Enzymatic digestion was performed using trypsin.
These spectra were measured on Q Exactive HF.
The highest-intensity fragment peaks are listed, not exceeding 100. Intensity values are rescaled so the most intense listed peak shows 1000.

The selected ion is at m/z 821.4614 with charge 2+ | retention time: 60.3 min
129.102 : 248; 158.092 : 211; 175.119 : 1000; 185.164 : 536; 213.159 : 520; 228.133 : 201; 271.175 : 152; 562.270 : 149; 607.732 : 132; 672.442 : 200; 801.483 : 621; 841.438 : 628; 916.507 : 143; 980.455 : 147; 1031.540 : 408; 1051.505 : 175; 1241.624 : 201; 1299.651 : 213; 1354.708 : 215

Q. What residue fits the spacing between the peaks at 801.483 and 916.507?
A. Gap: 115.024 | Match: aspartate (D) | Residue mass: 115.027

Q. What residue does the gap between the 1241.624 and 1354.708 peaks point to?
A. It works out to 113.084, which fits leucine or isoleucine (L/I) (residue mass 113.084).

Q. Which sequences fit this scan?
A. LVIERDDEGTLILR - confident, 99%

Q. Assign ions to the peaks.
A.
m/z 158.09: y(1)-NH3
m/z 175.12: y(1)
m/z 185.16: a(2)
m/z 213.16: b(2)
m/z 271.18: y(2)-NH3
m/z 672.44: y(6)
m/z 801.48: y(7)
m/z 841.44: b(7)
m/z 916.51: y(8)
m/z 1031.54: y(9)
m/z 1241.62: b(11)
m/z 1299.65: y(11)-NH3
m/z 1354.71: b(12)